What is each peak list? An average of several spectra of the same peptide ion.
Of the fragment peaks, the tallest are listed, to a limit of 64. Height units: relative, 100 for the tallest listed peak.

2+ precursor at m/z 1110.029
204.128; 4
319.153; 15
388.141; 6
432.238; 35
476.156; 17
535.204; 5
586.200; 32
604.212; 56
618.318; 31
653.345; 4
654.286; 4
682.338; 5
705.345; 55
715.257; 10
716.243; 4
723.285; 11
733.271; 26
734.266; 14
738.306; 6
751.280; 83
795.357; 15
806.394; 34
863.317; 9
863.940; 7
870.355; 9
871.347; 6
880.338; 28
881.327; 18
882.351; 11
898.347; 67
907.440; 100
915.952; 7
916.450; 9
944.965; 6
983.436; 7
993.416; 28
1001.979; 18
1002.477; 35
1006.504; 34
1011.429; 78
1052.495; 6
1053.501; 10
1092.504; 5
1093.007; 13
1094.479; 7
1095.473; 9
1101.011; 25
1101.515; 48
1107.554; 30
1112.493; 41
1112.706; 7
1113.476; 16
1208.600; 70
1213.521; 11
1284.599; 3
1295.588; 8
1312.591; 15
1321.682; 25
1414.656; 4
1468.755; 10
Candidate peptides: {"DTN(deam)GSQFFITTVTTSWLDGK": 0.95}
Modifications: deamidation on N3
Molecular formula: C99H147N23O35
Share of listed intensity explained: 84%
Bonds covered: 16 of 19
Fragment assignments:
907.440 → y8
751.280 → b7
1011.429 → b9
1208.600 → y11
898.347 → b8
604.212 → b6
705.345 → y6
1101.515 → precursor-H2O^2 iso1
1002.477 → y18^2 iso1
432.238 → y4
1006.504 → y9
806.394 → y7
586.200 → b6-H2O
618.318 → y5
1107.554 → y10
880.338 → b8-H2O
993.416 → b9-H2O
733.271 → b7-H2O
1101.011 → precursor-H2O^2
1321.682 → y12
1001.979 → y18^2
881.327 → b8-NH3
476.156 → b5
1312.591 → b12
319.153 → y3
734.266 → b7-H2O iso1
723.285 → a7
1213.521 → b11
1468.755 → y13
916.450 → y16^2 iso1
870.355 → a8
915.952 → y16^2
983.436 → a9
1052.495 → y19^2
388.141 → int(N(deam)GSQ)
871.347 → a8 iso1
1284.599 → a12

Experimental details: Origin (species): Zea mays. Fragmented using CID.